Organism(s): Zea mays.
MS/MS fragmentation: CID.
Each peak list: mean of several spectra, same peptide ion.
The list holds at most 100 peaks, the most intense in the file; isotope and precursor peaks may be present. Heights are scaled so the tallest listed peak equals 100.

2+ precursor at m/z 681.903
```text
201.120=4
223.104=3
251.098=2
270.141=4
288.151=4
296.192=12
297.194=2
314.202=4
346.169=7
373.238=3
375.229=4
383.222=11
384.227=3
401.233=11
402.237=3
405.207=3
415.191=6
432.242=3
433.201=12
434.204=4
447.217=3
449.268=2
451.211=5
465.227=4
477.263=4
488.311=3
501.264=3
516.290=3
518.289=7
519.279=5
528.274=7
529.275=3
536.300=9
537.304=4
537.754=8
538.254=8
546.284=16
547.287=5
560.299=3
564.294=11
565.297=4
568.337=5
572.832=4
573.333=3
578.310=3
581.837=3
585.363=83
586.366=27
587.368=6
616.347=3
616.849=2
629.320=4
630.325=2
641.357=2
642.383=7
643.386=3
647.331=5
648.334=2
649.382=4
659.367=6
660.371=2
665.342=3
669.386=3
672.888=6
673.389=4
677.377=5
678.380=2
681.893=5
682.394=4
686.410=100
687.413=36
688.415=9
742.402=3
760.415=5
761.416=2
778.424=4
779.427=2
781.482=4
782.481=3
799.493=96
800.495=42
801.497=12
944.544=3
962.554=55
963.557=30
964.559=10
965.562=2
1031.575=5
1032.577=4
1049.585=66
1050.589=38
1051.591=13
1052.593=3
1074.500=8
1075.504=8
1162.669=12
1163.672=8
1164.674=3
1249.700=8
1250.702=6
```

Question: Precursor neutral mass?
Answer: M = (m/z − 1.00728) × 2 = 1361.791 Da.

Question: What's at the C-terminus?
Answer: Arginine (R)

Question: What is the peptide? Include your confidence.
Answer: LSLSYLTPLSLR (99%)

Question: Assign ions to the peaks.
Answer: 375.23 = y(3) +SLR, 488.31 = y(4) +L, 585.36 = y(5) +P, 686.41 = y(6) +T, 799.49 = y(7) +L, 962.55 = y(8) +Y, 1049.59 = y(9) +S, 1162.67 = y(10) +L, 581.84 = y(10) 2+, 1249.70 = y(11) +S, 201.12 = b(2) +LS, 314.20 = b(3) +L, 401.23 = b(4) +S, 564.29 = b(5) +Y, 677.38 = b(6) +L, 778.42 = b(7) +T, 568.34 = y(5)-NH3, 669.39 = y(6)-NH3, 781.48 = y(7)-H2O, 944.54 = y(8)-H2O, 1031.58 = y(9)-H2O, 516.29 = y(9)-H2O 2+, 572.83 = y(10)-H2O 2+, 616.35 = y(11)-H2O 2+, 296.19 = b(3)-H2O, 383.22 = b(4)-H2O, 546.28 = b(5)-H2O, 659.37 = b(6)-H2O, 760.42 = b(7)-H2O, 373.24 = a(4), 536.30 = a(5), 649.38 = a(6), 672.89 = precursor-H2O 2+, 681.89 = precursor 2+, 223.10 = internal-SY-CO, 251.10 = internal-SY, 270.14 = internal-SLS-H2O, 288.15 = internal-SLS, 451.21 = internal-SLSY, 465.23 = internal-SYLT, 477.26 = internal-LSYL, 297.19 = b(3)-H2O 13C, 384.23 = b(4)-H2O 13C, 402.24 = b(4) 13C, 537.30 = a(5) 13C, 547.29 = b(5)-H2O 13C, 565.30 = b(5) 13C, 573.33 = y(10)-H2O 2+ 13C, 586.37 = y(5) 13C, 587.37 = y(5) 13C2, 616.85 = y(11)-H2O 2+ 13C, 660.37 = b(6)-H2O 13C, 673.39 = precursor-H2O 2+ 13C, 678.38 = b(6) 13C, 682.39 = precursor 2+ 13C, 687.41 = y(6) 13C, 688.42 = y(6) 13C2, 761.42 = b(7)-H2O 13C, 779.43 = b(7) 13C, 782.48 = y(7)-H2O 13C, 800.50 = y(7) 13C, 801.50 = y(7) 13C2, 963.56 = y(8) 13C, 964.56 = y(8) 13C2, 965.56 = y(8) 13C3, 1032.58 = y(9)-H2O 13C, 1050.59 = y(9) 13C, 1051.59 = y(9) 13C2, 1052.59 = y(9) 13C3, 1163.67 = y(10) 13C, 1164.67 = y(10) 13C2, 1250.70 = y(11) 13C

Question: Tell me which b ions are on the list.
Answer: b2, b3, b4, b5, b6 and b7.

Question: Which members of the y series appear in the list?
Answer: y3, y4, y5, y6, y7, y8, y9, y10 and y11.